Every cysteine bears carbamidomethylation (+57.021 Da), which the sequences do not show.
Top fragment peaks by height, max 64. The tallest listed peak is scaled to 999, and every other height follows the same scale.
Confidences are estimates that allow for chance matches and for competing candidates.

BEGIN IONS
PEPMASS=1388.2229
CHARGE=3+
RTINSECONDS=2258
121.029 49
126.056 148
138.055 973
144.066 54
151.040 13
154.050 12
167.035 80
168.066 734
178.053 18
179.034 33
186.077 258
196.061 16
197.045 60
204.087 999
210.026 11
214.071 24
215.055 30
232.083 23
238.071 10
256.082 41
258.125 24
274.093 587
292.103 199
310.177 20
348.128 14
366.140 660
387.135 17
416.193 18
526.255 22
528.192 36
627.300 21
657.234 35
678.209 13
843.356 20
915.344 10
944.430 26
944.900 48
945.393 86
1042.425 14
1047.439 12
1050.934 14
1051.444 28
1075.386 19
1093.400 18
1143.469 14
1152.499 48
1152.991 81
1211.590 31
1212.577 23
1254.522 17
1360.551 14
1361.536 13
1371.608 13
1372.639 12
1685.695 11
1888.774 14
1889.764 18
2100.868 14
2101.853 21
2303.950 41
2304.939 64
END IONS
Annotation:
* 310.177 = y(2)
* 526.255 = y(4)
* 627.300 = y(5)
* 1685.695 = y(14)
* 843.356 = y(14)++
* 258.125 = b(2)
* 416.193 = b(4)
* 1093.400 = b(9)
* 1360.551 = b(12)
* 915.344 = b(8)-H2O
* 1075.386 = b(9)-H2O
* 138.055 = HexNAc fragment
* 144.066 = HexNAc fragment
* 168.066 = HexNAc-2H2O
* 186.077 = HexNAc-H2O
* 204.087 = HexNAc
* 366.140 = HexHexNAc
* 528.192 = Hex2HexNAc
* 1050.934 = Y0++
* 1152.499 = Y1++
* 2100.868 = Y0
* 2303.950 = Y1
* 387.135 = internal PCE
* 678.209 = internal PCEMC
* 1051.444 = Y0++ isotope
* 1152.991 = Y1++ isotope
* 2304.939 = Y1 isotope
Peptide candidates:
1. AWGTPCEMCPAVNTSEYK with an N-glycan of about 2061 Da, composition not settled, taking the precursor as the M+1 isotope peak (probable)
Observed mass: 4161.647 Da

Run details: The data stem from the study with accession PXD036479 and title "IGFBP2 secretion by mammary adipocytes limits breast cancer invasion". Origin (species): Homo sapiens. Sample conditions: material: conditioned medium; extract: GFP-trap immunoprecipitation after DTBP cross-linking. Digest: trypsin. The instrument in this experiment was Q Exactive HF; ions were fragmented by HCD.